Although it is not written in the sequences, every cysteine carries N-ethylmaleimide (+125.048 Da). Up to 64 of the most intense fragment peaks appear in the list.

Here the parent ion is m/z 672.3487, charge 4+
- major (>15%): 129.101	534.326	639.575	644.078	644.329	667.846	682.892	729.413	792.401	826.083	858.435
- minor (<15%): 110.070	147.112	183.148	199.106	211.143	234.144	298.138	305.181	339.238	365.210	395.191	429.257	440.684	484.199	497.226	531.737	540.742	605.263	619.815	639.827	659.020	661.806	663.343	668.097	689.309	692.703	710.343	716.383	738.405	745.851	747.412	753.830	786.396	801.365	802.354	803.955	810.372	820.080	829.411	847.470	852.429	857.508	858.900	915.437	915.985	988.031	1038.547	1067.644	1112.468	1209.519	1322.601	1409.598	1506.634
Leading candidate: LPTCATGSHSLEPAEPLKPVVEASK
ID confidence: 99%
Modified residues: only the fixed ones | Error: -1.0 ppm | Organism: Rhodotorula toruloides | Measured neutral mass: 2685.366 Da
Fragment ions: 110.070 = imm H, 129.101 = y1-H2O, 147.112 = y1, 183.148 = a2, 199.106 = PT internal, 211.143 = b2, 234.144 = y2, 298.138 = EPA internal, 305.181 = y3, 339.238 = PLK internal, 365.210 = y7 2+, 395.191 = PAEP internal, 429.257 = y8 2+, 497.226 = b9 2+, 531.737 = b10-H2O 2+, 534.326 = y10 2+, 540.742 = b10 2+, 619.815 = y23 4+, 644.078 = y24 4+, 644.329 = y24 4+ isotope, 659.020 = y19 3+, 661.806 = b12 2+, 667.846 = p-H2O 4+, 668.097 = p-NH3 4+, 682.892 = y13 2+, 692.703 = y20 3+, 716.383 = y21 3+, 729.413 = y7, 738.405 = y14-H2O 2+, 745.851 = b14 2+, 747.412 = y14 2+, 792.401 = y22 3+, 801.365 = b15-H2O 2+, 803.955 = y15 2+, 810.372 = b15 2+, 826.083 = y23 3+, 847.470 = y16 2+, 857.508 = y8, 858.435 = y24 3+, 858.900 = b16 2+, 915.437 = b17 2+, 988.031 = y19 2+, 1038.547 = y20 2+, 1067.644 = y10, 1322.601 = b12

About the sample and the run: Species listed for the study: Yarrowia lipolytica and Rhodotorula toruloides. Sample details: strain: IFO0880; material: cells; method: label-free data-dependent acquisition, Orbitrap Fusion Lumos. The protein sample was treated with trypsin for digestion. The data were collected using HCD fragmentation.